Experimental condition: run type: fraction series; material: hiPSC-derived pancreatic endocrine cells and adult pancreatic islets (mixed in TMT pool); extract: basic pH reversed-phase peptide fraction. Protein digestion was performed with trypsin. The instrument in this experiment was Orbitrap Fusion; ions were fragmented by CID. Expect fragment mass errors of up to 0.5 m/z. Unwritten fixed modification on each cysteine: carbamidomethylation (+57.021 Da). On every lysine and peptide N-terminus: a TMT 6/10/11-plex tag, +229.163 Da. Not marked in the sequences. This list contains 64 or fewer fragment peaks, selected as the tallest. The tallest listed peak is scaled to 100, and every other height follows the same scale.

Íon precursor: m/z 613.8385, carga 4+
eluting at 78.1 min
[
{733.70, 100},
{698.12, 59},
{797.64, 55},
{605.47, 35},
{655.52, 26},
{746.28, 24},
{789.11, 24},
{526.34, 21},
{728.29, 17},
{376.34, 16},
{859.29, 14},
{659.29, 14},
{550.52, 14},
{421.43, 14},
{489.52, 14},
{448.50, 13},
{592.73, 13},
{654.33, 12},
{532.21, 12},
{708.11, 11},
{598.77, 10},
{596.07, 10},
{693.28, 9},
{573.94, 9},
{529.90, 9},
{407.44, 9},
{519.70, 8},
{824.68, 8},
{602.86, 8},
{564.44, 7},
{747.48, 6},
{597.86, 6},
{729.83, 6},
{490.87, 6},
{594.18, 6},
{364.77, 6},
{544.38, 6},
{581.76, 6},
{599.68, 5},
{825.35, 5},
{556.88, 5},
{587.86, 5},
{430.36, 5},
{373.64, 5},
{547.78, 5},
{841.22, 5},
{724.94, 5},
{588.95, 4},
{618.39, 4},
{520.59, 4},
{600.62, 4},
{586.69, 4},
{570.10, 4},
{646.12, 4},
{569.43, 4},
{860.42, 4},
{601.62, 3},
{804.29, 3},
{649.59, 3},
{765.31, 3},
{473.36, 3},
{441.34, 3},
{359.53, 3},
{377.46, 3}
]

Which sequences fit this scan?
ENADSLQASLRPHADELK (99%)

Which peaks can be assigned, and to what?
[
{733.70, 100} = y11 2+,
{698.12, 59} = y10 2+,
{797.64, 55} = y12 2+,
{605.47, 35} = n/a,
{655.52, 26} = n/a,
{746.28, 24} = b5,
{789.11, 24} = n/a,
{526.34, 21} = n/a,
{728.29, 17} = b5-H2O,
{376.34, 16} = y1,
{859.29, 14} = b6,
{659.29, 14} = b4,
{550.52, 14} = b13 3+,
{421.43, 14} = n/a,
{489.52, 14} = y2 or y11 3+,
{448.50, 13} = n/a,
{592.73, 13} = n/a,
{654.33, 12} = y9 2+,
{532.21, 12} = y12 3+,
{708.11, 11} = b11 2+,
{598.77, 10} = n/a,
{596.07, 10} = n/a,
{693.28, 9} = n/a,
{573.94, 9} = n/a,
{529.90, 9} = n/a,
{407.44, 9} = n/a,
{519.70, 8} = n/a,
{824.68, 8} = n/a,
{602.86, 8} = n/a,
{564.44, 7} = n/a,
{747.48, 6} = n/a,
{597.86, 6} = n/a,
{729.83, 6} = n/a,
{490.87, 6} = n/a,
{594.18, 6} = n/a,
{364.77, 6} = n/a,
{544.38, 6} = b3,
{581.76, 6} = n/a,
{599.68, 5} = n/a,
{825.35, 5} = n/a,
{556.88, 5} = n/a,
{587.86, 5} = n/a,
{430.36, 5} = n/a,
{373.64, 5} = n/a,
{547.78, 5} = n/a,
{841.22, 5} = n/a,
{724.94, 5} = n/a,
{588.95, 4} = n/a,
{618.39, 4} = y3,
{520.59, 4} = n/a,
{600.62, 4} = n/a,
{586.69, 4} = n/a,
{570.10, 4} = n/a,
{646.12, 4} = n/a,
{569.43, 4} = n/a,
{860.42, 4} = n/a,
{601.62, 3} = n/a,
{804.29, 3} = n/a,
{649.59, 3} = n/a,
{765.31, 3} = n/a,
{473.36, 3} = b2,
{441.34, 3} = n/a,
{359.53, 3} = n/a,
{377.46, 3} = y1 isotope
]

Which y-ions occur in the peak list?
y1, y3, y9, y10, y11 and y12.

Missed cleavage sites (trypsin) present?
There are none.